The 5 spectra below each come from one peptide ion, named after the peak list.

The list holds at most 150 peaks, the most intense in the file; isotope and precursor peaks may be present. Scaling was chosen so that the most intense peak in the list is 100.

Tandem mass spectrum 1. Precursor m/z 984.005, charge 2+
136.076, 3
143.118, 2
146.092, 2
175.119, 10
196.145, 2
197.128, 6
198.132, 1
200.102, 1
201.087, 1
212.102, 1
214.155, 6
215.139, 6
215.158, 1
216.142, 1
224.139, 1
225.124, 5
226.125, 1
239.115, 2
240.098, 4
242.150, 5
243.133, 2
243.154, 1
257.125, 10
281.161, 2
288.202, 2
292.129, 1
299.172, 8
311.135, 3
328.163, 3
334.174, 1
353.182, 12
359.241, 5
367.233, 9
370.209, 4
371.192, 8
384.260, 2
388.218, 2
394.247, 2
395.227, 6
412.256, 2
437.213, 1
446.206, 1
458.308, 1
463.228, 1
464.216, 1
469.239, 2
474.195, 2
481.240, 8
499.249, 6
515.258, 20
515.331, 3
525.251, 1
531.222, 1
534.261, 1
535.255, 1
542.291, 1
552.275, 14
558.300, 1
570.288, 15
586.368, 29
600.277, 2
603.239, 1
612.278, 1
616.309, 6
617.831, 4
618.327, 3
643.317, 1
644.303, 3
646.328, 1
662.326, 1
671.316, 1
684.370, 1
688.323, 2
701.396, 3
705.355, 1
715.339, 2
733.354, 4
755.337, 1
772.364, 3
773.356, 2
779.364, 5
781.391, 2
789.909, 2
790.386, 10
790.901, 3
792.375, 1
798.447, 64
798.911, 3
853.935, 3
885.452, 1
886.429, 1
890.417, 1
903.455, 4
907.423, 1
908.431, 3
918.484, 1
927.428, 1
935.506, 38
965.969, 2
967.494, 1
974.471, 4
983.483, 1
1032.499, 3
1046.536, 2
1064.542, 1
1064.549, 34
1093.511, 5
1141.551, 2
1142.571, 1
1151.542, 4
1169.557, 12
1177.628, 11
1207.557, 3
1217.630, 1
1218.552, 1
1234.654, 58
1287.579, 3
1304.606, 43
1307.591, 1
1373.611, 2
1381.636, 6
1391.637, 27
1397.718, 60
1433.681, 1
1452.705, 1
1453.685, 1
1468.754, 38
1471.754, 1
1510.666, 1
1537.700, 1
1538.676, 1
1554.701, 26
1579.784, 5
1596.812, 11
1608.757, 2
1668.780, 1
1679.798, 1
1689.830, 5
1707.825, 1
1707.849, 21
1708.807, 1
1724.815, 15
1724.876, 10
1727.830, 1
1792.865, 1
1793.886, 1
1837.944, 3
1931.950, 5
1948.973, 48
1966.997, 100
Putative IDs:
#1 EIQQAYGIEHPDAGVALR - 99%
Matched intensity: 67%
Neutral mass: 1965.995 Da
Stretches of unproven order: none
Annotated peaks: Y immonium = 136.076, y1 = 175.119, int QA = 200.102, int IQ-CO = 214.155, a2 = 215.139, int IQ-CO isotope = 215.158, a2 isotope = 216.142, b2-H2O = 225.124, b2-H2O isotope = 226.125, int IQ = 242.150, b2 = 243.133, int IQ isotope = 243.154, int QQ = 257.125, y2 = 288.202, int AYG = 292.129, int AGVA = 299.172, int QQA = 328.163, int YGI = 334.174, b3-H2O = 353.182, y3 = 359.241, int IQQ = 370.209, b3 = 371.192, int GIEH = 437.213, y4 = 458.308, b4-H2O = 481.240, b4 = 499.249, y5 = 515.331, a5 = 542.291, b5-H2O = 552.275, b5 = 570.288, y6 = 586.368, y12++ = 617.831, y7-NH3 = 684.370, y7 = 701.396, a6 = 705.355, b6-H2O = 715.339, b6 = 733.354, b7-H2O = 772.364, y15-H2O++ = 789.909, y8 = 798.447, y15++ = 798.911, y16-H2O++ = 853.935, b8-H2O = 885.452, b8-NH3 = 886.429, b8 = 903.455, y9-NH3 = 918.484, y9 = 935.506, b9 = 1032.499, y10-H2O = 1046.536, y10 = 1064.549, b10-H2O = 1151.542, b10 = 1169.557, y11 = 1177.628, y12-NH3 = 1217.630, y12 = 1234.654, b12 = 1381.636, y13 = 1397.718, y14 = 1468.754, y15-NH3 = 1579.784, y15 = 1596.812, b15 = 1608.757, b16 = 1679.798, y16-NH3 = 1707.849, y16 = 1724.876, y17 = 1837.944, precursor = 1966.997

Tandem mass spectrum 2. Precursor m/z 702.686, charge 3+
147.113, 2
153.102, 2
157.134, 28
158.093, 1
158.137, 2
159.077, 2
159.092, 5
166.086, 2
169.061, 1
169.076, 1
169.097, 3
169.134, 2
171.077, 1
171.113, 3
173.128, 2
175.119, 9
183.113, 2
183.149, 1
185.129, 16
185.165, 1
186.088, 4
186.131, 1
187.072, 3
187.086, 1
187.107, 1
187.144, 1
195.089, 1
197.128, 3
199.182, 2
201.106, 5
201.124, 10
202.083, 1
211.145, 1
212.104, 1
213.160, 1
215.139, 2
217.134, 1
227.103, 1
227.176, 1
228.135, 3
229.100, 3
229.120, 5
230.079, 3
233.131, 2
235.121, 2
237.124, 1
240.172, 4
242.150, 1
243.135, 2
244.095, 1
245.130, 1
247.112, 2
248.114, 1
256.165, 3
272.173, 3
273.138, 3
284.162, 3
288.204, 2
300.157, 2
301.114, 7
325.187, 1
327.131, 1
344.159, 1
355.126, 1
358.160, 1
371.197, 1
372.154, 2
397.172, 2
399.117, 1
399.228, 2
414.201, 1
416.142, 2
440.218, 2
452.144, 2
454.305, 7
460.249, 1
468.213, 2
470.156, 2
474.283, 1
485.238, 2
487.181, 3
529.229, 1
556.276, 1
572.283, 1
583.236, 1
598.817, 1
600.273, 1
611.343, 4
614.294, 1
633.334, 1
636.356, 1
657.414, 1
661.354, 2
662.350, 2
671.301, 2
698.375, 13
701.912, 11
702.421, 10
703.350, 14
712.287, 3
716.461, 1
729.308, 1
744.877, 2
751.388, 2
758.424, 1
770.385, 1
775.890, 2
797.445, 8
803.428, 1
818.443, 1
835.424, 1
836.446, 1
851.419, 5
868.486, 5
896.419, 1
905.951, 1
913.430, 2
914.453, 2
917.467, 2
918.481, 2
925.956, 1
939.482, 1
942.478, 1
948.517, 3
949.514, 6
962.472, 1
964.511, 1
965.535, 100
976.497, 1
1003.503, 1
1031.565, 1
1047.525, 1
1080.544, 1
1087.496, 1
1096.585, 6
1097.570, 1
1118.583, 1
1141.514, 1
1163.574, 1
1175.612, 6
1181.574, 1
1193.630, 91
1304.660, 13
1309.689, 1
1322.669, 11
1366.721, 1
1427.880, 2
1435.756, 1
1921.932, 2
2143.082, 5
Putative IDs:
#1 AIADNADLEPMPAVSHWLR - 99%
Matched intensity: 68%
Neutral mass: 2105.036 Da
Stretches of unproven order: A1-I2
Annotated peaks: a2 = 157.134, y1-NH3 = 158.093, a2 isotope = 158.137, int AD-CO = 159.077, W immonium = 159.092, int PA = 169.097, int AV = 171.113, y1 = 175.119, b2 = 185.129, int NA = 186.088, b2 isotope = 186.131, int AD = 187.072, int VS = 187.107, int PM-CO = 201.106, int DL-CO = 201.124, int DN-CO = 202.083, int LE-CO = 215.139, int EP = 227.103, int PM = 229.100, int DL = 229.120, int DN = 230.079, int LE = 243.135, b3 = 256.165, y2 = 288.204, int IAD = 300.157, int ADN = 301.114, int DLE = 358.160, b4 = 371.197, int ADNA = 372.154, y6++ = 399.228, int IADN = 414.201, int DNAD = 416.142, b5-NH3 = 468.213, y3 = 474.283, b5 = 485.238, b6 = 556.276, y4 = 611.343, b7 = 671.301, y5 = 698.375, y13++ = 775.890, y6 = 797.445, y7 = 868.486, b9 = 913.430, y16++ = 925.956, y8-NH3 = 948.517, y8 = 965.535, y9 = 1096.585, b11 = 1141.514, y10-H2O = 1175.612, y10 = 1193.630, y11-H2O = 1304.660, y11 = 1322.669, y12 = 1435.756, y17 = 1921.932

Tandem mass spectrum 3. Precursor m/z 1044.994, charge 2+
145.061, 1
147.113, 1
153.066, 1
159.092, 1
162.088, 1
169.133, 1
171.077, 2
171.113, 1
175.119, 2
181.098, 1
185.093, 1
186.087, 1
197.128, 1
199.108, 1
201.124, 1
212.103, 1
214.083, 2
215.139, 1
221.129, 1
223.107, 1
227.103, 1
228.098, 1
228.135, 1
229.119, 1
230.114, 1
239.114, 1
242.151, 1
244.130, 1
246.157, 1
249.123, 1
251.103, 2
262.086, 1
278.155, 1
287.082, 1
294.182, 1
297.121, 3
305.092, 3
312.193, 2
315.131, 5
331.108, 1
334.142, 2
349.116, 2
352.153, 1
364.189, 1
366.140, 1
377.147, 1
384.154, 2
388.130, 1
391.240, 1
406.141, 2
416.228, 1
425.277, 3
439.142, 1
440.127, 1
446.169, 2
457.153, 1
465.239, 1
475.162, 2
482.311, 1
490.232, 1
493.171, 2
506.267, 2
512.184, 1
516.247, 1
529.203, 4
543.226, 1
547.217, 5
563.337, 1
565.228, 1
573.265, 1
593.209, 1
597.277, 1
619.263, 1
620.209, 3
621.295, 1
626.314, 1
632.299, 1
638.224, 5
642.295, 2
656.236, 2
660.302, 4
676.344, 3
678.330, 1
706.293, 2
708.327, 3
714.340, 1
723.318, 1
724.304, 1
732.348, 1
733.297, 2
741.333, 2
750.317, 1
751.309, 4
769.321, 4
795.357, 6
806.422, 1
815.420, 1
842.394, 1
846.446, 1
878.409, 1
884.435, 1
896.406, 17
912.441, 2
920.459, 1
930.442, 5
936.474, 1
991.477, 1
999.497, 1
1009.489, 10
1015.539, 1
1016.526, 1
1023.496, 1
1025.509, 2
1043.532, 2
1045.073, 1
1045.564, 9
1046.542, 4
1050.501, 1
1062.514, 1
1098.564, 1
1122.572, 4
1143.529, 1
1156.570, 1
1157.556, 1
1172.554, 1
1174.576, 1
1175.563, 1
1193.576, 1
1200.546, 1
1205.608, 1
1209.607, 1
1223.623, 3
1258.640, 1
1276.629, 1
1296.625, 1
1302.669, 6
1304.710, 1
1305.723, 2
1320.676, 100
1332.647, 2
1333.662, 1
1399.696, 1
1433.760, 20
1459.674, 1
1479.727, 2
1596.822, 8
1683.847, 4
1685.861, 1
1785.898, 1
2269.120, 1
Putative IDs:
#1 SGC[+57.0215]TSYLPTLITSSDDLMK - 99%
Matched intensity: 64%
Neutral mass: 2087.973 Da
Stretches of unproven order: S1-G2
Annotated peaks: b2 = 145.061, y1 = 147.113, int PT-CO = 171.113, int PT-H2O = 181.098, int TL-H2O = 197.128, int PT = 199.108, int DL-CO = 201.124, int TL = 215.139, int SY-CO = 223.107, int DL = 229.119, int SY = 251.103, int C[+57.0215]T = 262.086, y2 = 278.155, b3-H2O = 287.082, int LPT-H2O = 294.182, b3 = 305.092, int LPT = 312.193, int C[+57.0215]TS-H2O = 331.108, int TSY-H2O = 334.142, int C[+57.0215]TS = 349.116, int TSY = 352.153, int SYL = 364.189, b4-H2O = 388.130, y3 = 391.240, b4 = 406.141, int LPTL = 425.277, int TSYL = 465.239, b5-H2O = 475.162, b5 = 493.171, y4 = 506.267, int C[+57.0215]TSY = 512.184, y5 = 621.295, b6-H2O = 638.224, b6 = 656.236, y6 = 708.327, b7-H2O = 751.309, b7 = 769.321, y7 = 795.357, y16-NH3++ = 884.435, y8 = 896.406, y9-H2O = 991.477, y9 = 1009.489, y10 = 1122.572, y11-H2O = 1205.608, y11 = 1223.623, b12-H2O = 1276.629, y12-H2O = 1302.669, y12 = 1320.676, y13 = 1433.760, y14 = 1596.822, y15 = 1683.847

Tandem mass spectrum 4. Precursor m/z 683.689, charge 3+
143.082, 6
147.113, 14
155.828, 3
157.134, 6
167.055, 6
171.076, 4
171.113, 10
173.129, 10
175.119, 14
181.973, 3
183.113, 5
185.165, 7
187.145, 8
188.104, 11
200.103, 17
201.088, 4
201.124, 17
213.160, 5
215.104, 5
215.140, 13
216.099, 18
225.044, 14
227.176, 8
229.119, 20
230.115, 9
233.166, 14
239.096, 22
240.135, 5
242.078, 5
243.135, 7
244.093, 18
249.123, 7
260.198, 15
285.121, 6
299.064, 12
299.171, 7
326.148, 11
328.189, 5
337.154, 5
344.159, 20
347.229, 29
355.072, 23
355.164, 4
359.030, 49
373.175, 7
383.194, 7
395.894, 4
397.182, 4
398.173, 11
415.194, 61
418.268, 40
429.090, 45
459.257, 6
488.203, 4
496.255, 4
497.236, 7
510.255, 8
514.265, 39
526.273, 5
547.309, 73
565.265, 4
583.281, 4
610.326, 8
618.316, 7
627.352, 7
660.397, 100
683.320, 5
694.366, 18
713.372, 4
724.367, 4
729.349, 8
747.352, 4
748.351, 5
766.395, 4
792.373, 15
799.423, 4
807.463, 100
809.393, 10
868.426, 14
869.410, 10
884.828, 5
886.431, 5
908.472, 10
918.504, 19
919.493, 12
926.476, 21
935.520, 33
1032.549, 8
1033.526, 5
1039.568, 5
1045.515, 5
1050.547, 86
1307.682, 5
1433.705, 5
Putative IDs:
#1 NTQAVLDGSLDQFIEASLK - 99%
Matched intensity: 66%
Neutral mass: 2048.045 Da
Stretches of unproven order: N1-T2, G8-S9
Annotated peaks: y1 = 147.113, int AV = 171.113, int VL-CO = 185.165, a2 = 188.104, int QA = 200.103, int EA = 201.088, y4-NH3++ = 201.124, int VL = 213.160, int IE-CO = 215.140, b2 = 216.099, int LD = 229.119, int TQ = 230.115, int IE = 243.135, int DQ = 244.093, y2 = 260.198, int QAV = 299.171, b3-H2O = 326.148, int VLD = 328.189, b3 = 344.159, y3 = 347.229, int LDGS = 373.175, b4-H2O = 397.182, b4-NH3 = 398.173, b4 = 415.194, y4 = 418.268, y8-H2O++ = 459.257, b5-H2O = 496.255, b5-NH3 = 497.236, b5 = 514.265, y5 = 547.309, b6-NH3 = 610.326, b6 = 627.352, y6 = 660.397, b7-H2O = 724.367, y7 = 807.463, b9-H2O = 868.426, b9-NH3 = 869.410, b9 = 886.431, y17-H2O++ = 908.472, y8-NH3 = 918.504, y8 = 935.520, y9-H2O = 1032.549, y9-NH3 = 1033.526, y9 = 1050.547, y12 = 1307.682

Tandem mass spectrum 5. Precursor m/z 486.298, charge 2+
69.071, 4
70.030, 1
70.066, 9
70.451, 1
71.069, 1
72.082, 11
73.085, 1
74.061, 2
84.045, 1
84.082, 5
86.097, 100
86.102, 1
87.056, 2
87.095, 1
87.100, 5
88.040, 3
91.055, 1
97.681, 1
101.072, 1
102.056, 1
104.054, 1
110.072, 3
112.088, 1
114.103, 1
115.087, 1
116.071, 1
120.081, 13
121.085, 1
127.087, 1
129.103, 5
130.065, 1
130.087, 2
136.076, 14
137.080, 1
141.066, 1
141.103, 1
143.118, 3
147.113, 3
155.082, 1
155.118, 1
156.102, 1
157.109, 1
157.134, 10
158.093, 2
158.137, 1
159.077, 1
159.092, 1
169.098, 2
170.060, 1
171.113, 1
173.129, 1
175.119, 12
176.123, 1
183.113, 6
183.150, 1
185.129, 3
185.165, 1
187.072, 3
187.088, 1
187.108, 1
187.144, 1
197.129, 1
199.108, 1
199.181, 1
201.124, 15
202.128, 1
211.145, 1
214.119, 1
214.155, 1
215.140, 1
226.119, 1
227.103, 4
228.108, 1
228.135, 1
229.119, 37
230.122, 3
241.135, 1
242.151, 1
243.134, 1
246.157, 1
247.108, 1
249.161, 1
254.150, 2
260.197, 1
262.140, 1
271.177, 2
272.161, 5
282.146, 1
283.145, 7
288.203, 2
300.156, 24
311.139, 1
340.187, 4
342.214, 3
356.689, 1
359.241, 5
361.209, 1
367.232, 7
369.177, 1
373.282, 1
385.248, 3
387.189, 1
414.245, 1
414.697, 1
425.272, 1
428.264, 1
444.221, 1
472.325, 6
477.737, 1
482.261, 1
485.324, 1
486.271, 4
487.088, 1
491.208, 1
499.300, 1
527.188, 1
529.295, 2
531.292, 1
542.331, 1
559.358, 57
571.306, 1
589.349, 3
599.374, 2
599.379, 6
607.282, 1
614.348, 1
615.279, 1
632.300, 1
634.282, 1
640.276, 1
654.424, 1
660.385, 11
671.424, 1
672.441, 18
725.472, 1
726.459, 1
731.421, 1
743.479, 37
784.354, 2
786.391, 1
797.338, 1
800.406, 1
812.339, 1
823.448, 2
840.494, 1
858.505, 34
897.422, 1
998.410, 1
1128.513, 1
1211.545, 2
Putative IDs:
#1 IDAISIALR - 99%
Matched intensity: 65%
Neutral mass: 970.581 Da
Stretches of unproven order: none
Annotated peaks: L/I immonium = 86.097, D immonium = 88.040, R-NH3 immonium = 112.088, y1-H2O = 157.109, int AI-CO = 157.134, y1-NH3 = 158.093, int AI-CO isotope = 158.137, int DA-CO = 159.077, y1 = 175.119, y1 isotope = 176.123, int AI = 185.129, int DA = 187.072, a2 = 201.124, a2 isotope = 202.128, b2 = 229.119, b2 isotope = 230.122, y2-NH3 = 271.177, a3 = 272.161, b3-H2O = 282.146, y2 = 288.203, b3 = 300.156, y3-NH3 = 342.214, y3 = 359.241, int AISI = 385.248, int DAIS = 387.189, y4 = 472.325, b5-H2O = 482.261, y5-NH3 = 542.331, y5 = 559.358, y6-H2O = 654.424, y6 = 672.441, y7-H2O = 725.472, y7-NH3 = 726.459, y7 = 743.479, y8-H2O = 840.494, y8 = 858.505

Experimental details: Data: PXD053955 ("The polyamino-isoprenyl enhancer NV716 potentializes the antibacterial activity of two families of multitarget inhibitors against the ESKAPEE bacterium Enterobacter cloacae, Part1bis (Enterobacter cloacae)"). Sampled organism(s): Enterobacter cloacae. The study tests whether the membrane-permeabilizing enhancer NV716 lets oxadiazolone (OX) and cyclipostin/cyclophostin (CyC) inhibitors act on Enterobacter cloacae. It identifies their protein targets by click-chemistry activity-based protein profiling. Cultures were treated with alkyne probes iBPyneOX or CyC32yne plus NV716, or DMSO plus NV716 as the control. Biotin-clicked proteins were enriched on streptavidin and compared by label-free quantification. Protease: trypsin. Acquisition instrument: Q Exactive Plus. These are deconvoluted peaks, so an ion of higher charge, the precursor included, can appear at its 1+ m/z.